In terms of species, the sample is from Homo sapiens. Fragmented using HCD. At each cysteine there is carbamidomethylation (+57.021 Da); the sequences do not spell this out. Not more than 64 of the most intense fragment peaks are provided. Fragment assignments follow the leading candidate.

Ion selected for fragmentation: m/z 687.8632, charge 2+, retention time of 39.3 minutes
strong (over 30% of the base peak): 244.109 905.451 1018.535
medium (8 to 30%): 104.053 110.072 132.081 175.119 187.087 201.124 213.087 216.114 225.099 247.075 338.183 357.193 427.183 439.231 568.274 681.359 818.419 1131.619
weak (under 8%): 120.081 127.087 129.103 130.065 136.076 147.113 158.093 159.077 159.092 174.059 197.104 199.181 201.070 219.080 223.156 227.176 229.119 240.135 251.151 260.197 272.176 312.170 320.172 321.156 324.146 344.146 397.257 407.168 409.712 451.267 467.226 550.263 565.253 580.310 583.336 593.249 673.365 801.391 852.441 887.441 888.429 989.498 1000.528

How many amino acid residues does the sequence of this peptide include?
Peptide length = 11 residues.

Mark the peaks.
mz,ion
110.07,H immonium
136.08,Y immonium
158.09,y1-NH3
159.09,W immonium
175.12,y1
197.10,SH-CO internal
199.18,IL-CO internal
201.12,LS internal
216.11,a2
223.16,HL-CO internal
225.10,SH internal
227.18,IL internal
244.11,b2
251.15,HL internal
320.17,y2-H2O
321.16,y2-NH3
338.18,y2
357.19,b3
409.71,y6++
439.23,y3
451.27,ILSH internal
467.23,SHLE internal
550.26,y4-H2O
568.27,y4
681.36,y5
801.39,y6-NH3
818.42,y6
887.44,y7-H2O
888.43,y7-NH3
905.45,y7
1000.53,y8-H2O
1018.54,y8
1131.62,y9

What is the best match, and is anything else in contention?
GWILSHLETYR 99%

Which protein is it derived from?
Cytochrome c oxidase subunit 8A, mitochondrial (COX8A, P10176), residues 56 to 66.

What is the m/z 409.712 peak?
The peak at m/z 409.712 is the ion y6++, which here means the last 6 residues (HLETYR), charge 2+.

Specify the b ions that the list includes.
b2 and b3.

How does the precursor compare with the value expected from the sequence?
Compared with the calculated m/z (687.8619), the error amounts to +1.9 ppm.